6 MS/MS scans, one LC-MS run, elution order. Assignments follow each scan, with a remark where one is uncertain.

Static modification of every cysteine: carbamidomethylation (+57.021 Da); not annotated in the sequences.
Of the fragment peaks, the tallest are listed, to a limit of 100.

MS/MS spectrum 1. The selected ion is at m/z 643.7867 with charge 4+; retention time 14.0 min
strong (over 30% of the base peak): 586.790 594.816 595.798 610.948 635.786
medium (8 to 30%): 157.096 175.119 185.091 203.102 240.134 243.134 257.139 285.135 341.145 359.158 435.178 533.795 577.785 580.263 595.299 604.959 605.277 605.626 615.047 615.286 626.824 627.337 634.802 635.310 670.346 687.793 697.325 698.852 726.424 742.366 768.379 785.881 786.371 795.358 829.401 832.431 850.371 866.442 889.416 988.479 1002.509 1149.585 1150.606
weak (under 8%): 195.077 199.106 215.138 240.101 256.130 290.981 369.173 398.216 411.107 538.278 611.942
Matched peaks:
175.12	y(1)
240.10	b(2)-NH3
533.80	y(9) 2+
626.82	y(11) 2+
670.35	y(12) 2+
698.85	y(13) 2+
742.37	y(14) 2+
785.88	y(15) 2+
829.40	y(16) 2+
Peptide call: QQQHS(+79.97)PESSSGSADVHSVSERPR - strong, 90%
Mods: phosphorylation on S5; Calculated mass: 2571.1099 Da; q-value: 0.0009

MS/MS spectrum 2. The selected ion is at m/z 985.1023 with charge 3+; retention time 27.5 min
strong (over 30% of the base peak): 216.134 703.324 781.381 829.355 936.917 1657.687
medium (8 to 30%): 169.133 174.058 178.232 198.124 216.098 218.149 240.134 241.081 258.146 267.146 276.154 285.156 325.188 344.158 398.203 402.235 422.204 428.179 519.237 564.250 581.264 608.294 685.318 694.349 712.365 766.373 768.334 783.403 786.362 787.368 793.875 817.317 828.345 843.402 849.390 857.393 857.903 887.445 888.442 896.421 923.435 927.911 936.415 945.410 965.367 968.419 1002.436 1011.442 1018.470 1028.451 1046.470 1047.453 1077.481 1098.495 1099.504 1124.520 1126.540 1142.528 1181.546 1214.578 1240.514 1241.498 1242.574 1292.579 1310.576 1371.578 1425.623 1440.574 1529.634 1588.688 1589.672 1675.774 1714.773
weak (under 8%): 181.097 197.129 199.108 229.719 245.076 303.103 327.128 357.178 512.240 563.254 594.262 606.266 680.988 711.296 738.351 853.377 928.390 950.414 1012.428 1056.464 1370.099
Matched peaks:
174.06	b(1)
216.10	int(SGA)
258.15	y(2)-H2O
276.15	y(2)
303.10	b(2)
325.19	int(PVQ)
344.16	int(QSQ)
357.18	int(PSAT)
428.18	int(PSGAD)
519.24	y(5)
563.25	b(10)-H2O 2+
606.27	y(6)
685.32	y(7)-H2O
703.32	y(7)
786.36	y(8)-H3PO4
817.32	b(7)
857.39	b(15) 2+
928.39	b(8)-NH3
945.41	b(8)
1028.45	b(9)-H2O
1046.47	b(9)
1142.53	y(12)-H3PO4
1214.58	a(11)
1240.51	y(12)
1242.57	b(11)
Peptide call: (+42.01)-MEEGGRDKTPVQSQQPSATT(+79.97)PSGADEK - moderate, 80%

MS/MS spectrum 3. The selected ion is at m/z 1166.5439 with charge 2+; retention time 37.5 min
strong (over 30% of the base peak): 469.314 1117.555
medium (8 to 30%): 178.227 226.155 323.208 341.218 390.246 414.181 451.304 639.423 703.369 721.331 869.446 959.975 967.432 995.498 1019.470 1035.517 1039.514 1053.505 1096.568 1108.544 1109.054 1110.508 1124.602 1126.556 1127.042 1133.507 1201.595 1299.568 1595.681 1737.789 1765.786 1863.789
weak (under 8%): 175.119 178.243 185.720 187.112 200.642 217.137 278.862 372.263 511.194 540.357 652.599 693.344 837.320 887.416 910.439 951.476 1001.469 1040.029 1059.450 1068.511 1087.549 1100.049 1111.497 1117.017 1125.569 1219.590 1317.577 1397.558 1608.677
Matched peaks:
217.14	a(2)
226.16	int(PK)
323.21	int(PPK)
372.26	y(3)
451.30	y(4)-H2O
469.31	y(4)
540.36	y(5)
639.42	y(6)
910.44	b(8)
959.98	y(18)-H3PO4 2+
995.50	y(19)-H3PO4 2+
1110.51	b(10)-H3PO4
1117.56	prec-H3PO4 2+
1124.60	y(11)
1595.68	b(15)-H3PO4
1765.79	b(17)-H3PO4
1863.79	b(17)
Peptide call: IMAPPERDMS(+79.97)PSEGDVAPPKK - strong, 90%
Mods: phosphorylation on S10; Calculated mass: 2331.0640 Da; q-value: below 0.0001

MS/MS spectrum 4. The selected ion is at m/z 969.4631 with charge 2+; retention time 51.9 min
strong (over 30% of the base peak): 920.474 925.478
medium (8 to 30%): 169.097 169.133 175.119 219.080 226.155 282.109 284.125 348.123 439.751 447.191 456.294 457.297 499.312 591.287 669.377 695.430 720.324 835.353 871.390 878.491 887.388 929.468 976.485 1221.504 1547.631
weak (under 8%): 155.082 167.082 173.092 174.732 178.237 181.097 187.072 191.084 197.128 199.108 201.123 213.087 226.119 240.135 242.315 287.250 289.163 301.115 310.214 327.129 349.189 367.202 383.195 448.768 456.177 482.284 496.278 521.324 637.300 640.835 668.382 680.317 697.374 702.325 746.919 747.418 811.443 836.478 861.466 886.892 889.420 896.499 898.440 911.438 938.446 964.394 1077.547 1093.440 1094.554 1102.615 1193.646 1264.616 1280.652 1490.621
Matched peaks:
175.12	y(1)
191.08	a(2)
219.08	b(2)
348.12	b(3)
439.75	y(9)-H3PO4 2+
447.19	b(4)
482.28	y(4)-NH3
499.31	y(4)
521.32	int(PVPAR)
637.30	y(12)-H2O 2+
640.84	y(13)-H3PO4 2+
695.43	y(6)
697.37	y(14)-H3PO4 2+
746.92	y(15)-H3PO4 2+
747.42	y(15)-H3PO4 2+ iso1
811.44	y(16)-H3PO4 2+
878.49	y(9)-H3PO4
920.47	prec-H3PO4 2+
976.49	y(9)
1094.55	y(11)-H3PO4
1193.65	y(12)-H3PO4
Peptide call: SMEVLSVTDGGS(+79.97)PVPARR - very strong, 99%
Mods: phosphorylation on S12; Calculated mass: 1936.9078 Da; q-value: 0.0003

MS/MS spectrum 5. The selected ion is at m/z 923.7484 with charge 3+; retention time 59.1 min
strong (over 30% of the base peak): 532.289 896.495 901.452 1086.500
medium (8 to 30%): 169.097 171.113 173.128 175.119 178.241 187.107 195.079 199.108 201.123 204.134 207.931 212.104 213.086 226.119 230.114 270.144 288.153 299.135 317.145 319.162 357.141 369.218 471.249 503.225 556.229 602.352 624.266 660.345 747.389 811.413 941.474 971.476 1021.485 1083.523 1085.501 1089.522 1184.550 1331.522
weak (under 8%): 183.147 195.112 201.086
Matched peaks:
169.10	int(AP)
171.11	int(AV)
173.13	a(2)
175.12	y(1)
187.11	int(VS)
195.11	int(PP)
201.12	b(2)
226.12	int(QP)
270.14	b(3)-H2O
288.15	b(3)
357.14	int(PGSD)
369.22	b(4)-H2O
532.29	y(4)
660.35	y(5)
901.45	y(8)
1085.50	y(10)-H3PO4
1086.50	y(10)-H3PO4 iso1
Peptide call: TVSVEGDAPGSDLSTAVDS(+79.97)PGSQPPYR - strong, 90%
Mods: phosphorylation on S19; Calculated mass: 2768.2178 Da

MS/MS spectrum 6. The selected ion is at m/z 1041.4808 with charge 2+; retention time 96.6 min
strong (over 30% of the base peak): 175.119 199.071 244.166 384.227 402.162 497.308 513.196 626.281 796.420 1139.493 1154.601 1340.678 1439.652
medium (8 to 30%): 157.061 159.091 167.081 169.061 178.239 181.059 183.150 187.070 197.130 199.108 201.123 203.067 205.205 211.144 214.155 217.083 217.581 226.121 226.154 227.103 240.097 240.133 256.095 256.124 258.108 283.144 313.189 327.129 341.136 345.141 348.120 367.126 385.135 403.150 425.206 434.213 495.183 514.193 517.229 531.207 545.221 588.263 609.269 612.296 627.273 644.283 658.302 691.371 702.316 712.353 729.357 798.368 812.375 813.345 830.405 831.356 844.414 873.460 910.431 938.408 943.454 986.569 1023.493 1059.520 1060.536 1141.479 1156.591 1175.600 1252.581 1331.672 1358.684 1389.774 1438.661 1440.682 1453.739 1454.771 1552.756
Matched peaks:
159.09	imm(W)
169.06	b(2)-H2O
187.07	b(2)
226.15	y(2)-H2O
244.17	y(2)
256.10	b(3)-H2O
313.19	y(3)-H3PO4
327.13	int(SEQ-H2O)
345.14	int(SEQ)
384.23	y(4)-H3PO4
385.14	b(4)-H2O
402.16	int(GSEQ)
403.15	b(4)
497.31	y(5)-H3PO4
513.20	b(5)-H2O
531.21	b(5)
545.22	int(PTCW)
626.28	b(6)-H2O
627.27	b(6)-NH3
644.28	b(6)
658.30	int(PTCWL)
813.35	b(7)-NH3
943.45	b(8)
1023.49	b(9)-NH3
1139.49	y(9)
1154.60	y(10)-H3PO4
1252.58	y(10)
1340.68	y(11)-H3PO4
1438.66	y(11)
1439.65	y(11) iso1
Peptide call: EGSEQIWLPTCWLAS(+79.97)PK - very strong, 99%
Mods: phosphorylation on S15; Calculated mass: 2080.9329 Da

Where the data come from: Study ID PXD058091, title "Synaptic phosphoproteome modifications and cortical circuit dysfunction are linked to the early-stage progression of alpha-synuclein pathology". The sample originates from Mus musculus. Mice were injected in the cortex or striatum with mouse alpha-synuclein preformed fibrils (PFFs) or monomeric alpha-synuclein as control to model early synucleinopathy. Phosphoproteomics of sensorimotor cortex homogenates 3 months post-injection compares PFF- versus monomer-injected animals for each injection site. Sample conditions: strain: C57; material: sensorimotor cortex homogenate; treatment: monomeric alpha-synuclein (control); time: 3 months post-injection; extract: phosphopeptide enrichment (PolyMAC). Protease: trypsin. Fragmentation: HCD; instrument: Orbitrap Fusion Lumos.